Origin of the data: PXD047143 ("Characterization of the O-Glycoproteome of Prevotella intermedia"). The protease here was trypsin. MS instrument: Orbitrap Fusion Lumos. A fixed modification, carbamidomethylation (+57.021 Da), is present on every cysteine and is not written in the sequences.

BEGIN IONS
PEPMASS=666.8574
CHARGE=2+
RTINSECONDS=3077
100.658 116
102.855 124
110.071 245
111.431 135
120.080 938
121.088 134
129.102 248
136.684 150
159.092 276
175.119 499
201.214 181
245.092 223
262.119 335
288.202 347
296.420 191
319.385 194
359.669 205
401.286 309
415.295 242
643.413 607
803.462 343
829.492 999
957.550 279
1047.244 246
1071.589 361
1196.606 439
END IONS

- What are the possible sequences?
  FNNQWEIIIR (99%)

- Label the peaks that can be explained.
  immonium F = 120.080, immonium W = 159.092, y1+ = 175.119, b2-NH3+ = 245.092, b2+ = 262.119, y2+ = 288.202, y3+ = 401.286, y5+ = 643.413, y6+ = 829.492, y7+ = 957.550, y8+ = 1071.589

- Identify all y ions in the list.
  y1, y2, y3, y5, y6, y7 and y8.

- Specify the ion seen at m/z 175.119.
  The peak at m/z 175.119 is y1+: the last residue (R), charge 1+.